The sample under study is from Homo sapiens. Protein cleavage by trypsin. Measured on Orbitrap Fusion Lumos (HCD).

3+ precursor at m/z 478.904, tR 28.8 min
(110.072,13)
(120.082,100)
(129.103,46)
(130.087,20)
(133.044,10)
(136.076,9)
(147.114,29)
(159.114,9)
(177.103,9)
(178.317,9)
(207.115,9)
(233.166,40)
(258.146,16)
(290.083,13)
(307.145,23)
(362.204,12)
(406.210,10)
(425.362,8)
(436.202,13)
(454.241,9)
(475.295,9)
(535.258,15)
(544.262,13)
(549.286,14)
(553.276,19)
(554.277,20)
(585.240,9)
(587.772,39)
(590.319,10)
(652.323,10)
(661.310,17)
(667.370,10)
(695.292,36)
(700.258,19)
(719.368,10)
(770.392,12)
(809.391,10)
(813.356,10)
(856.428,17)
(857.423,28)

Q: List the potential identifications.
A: IFSGSSHQ(deam)DLSQK (confidence 99%)

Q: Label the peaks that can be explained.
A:
H immonium: 110.072
F immonium: 120.082
y1-H2O: 129.103
y1-NH3: 130.087
y1: 147.114
a2: 233.166
y2-NH3: 258.146
y3: 362.204
y4: 475.295
y10-H2O²⁺: 535.258
y10²⁺: 544.262
y11²⁺: 587.772
y5: 590.319
y12²⁺: 661.310
y6: 719.368
y7: 856.428

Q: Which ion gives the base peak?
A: m/z 120.082, ion F immonium, the immonium ion of phenylalanine.